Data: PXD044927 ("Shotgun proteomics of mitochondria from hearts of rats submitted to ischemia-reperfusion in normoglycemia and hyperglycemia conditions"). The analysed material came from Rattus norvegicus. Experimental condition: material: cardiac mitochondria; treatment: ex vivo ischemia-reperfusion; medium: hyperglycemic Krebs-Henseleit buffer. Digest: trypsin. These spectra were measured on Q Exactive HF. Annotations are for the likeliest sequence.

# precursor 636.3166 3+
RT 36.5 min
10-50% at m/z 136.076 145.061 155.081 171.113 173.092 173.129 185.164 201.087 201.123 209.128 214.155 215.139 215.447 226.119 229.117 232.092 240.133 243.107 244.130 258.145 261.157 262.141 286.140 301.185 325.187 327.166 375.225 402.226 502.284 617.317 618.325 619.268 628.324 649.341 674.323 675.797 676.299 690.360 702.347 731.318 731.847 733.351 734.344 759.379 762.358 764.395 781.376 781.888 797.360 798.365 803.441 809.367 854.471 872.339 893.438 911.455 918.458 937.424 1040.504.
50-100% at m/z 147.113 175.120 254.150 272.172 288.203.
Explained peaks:
147.113 → y1 +K
301.185 → y3 +GP
690.360 → y6 +NM[+15.9949]K
803.441 → y7 +L
402.226 → y7^2
918.458 → y8 +D
617.317 → y11^2 +SDI
734.344 → y13^2 +SM[+15.9949]
327.166 → b3 +TPQ
674.323 → b6 +ISM[+15.9949]
854.471 → y8-64
702.347 → y13-64^2
781.888 → y14-18^2
171.113 → a2
ID: TPQISM[+15.9949]SDIDLNM[+15.9949]KGPK, 80%